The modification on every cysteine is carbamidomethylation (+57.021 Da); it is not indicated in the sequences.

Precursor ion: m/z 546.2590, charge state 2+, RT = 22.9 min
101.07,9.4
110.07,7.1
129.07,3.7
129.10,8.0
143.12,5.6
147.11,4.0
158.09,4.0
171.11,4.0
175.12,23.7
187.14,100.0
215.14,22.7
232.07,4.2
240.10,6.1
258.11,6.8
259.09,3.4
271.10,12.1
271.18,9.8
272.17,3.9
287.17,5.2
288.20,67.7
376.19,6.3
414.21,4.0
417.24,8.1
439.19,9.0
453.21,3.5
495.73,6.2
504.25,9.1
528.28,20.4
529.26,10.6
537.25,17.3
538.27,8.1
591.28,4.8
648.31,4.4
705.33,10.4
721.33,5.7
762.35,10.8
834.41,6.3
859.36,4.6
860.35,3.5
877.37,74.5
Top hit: TLN(deam)GGGSGAGGSR
Reliability: 99%
Molecular formula: C41H70N16O19; Matched intensity: 60%; Backbone bonds with an ion: 9 of 12; Protein: GTP-binding protein RAD (RRAD, P55042); Protein's organism: Homo sapiens; Residues whose order the peaks leave open: G8-A9, G10-S12
Annotation:
101.07,9.4 "internal GA-CO"
110.07,7.1 "unassigned"
129.07,3.7 "internal GA"
129.10,8.0 "unassigned"
143.12,5.6 "unassigned"
147.11,4.0 "unassigned"
158.09,4.0 "y1-NH3"
171.11,4.0 "unassigned"
175.12,23.7 "y1"
187.14,100.0 "a2"
215.14,22.7 "b2"
232.07,4.2 "unassigned"
240.10,6.1 "unassigned"
258.11,6.8 "unassigned"
259.09,3.4 "unassigned"
271.10,12.1 "unassigned"
271.18,9.8 "unassigned"
272.17,3.9 "unassigned"
287.17,5.2 "unassigned"
288.20,67.7 "unassigned"
376.19,6.3 "y4"
414.21,4.0 "unassigned"
417.24,8.1 "unassigned"
439.19,9.0 "y11++"
453.21,3.5 "unassigned"
495.73,6.2 "y12++"
504.25,9.1 "y6"
528.28,20.4 "unassigned"
529.26,10.6 "unassigned"
537.25,17.3 "precursor-H2O++"
538.27,8.1 "unassigned"
591.28,4.8 "y7"
648.31,4.4 "y8"
705.33,10.4 "y9"
721.33,5.7 "unassigned"
762.35,10.8 "y10"
834.41,6.3 "unassigned"
859.36,4.6 "y11-H2O"
860.35,3.5 "y11-NH3"
877.37,74.5 "y11"

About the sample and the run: Species: Homo sapiens. The sample: material: primary fallopian tube epithelial cells. Peptides were produced with trypsin as the protease. Tandem mass spectra were obtained by HCD.